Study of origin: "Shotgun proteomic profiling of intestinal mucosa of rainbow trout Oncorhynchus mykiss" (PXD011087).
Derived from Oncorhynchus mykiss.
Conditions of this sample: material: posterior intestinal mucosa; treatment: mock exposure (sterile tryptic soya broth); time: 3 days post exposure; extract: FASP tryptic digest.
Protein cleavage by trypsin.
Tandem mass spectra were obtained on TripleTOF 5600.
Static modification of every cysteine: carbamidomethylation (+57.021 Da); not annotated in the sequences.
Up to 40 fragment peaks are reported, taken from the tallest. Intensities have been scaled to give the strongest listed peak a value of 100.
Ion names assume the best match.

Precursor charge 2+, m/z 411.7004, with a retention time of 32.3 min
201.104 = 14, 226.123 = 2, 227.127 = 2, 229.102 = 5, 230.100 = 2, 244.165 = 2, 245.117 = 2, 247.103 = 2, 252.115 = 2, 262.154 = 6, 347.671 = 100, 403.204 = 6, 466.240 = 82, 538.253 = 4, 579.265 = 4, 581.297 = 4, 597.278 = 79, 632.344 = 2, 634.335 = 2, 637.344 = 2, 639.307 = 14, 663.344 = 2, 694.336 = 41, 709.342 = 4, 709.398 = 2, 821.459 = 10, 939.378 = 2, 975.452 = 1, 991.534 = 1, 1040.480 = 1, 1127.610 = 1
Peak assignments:
y2 +SR: 262.154
y4 +GF: 466.240
y5 +M: 597.278
y6 +P: 694.336
y6^2: 347.671
b3 +GAP: 226.123
y5-H2O: 579.265
internal PM: 229.102
Top candidate: GAPMGFSR 99%
Molecular formula: C35H55N11O10S; Mass error: +1.0 ppm; Intensity explained: 78%; Backbone bonds with an ion: 4 of 7; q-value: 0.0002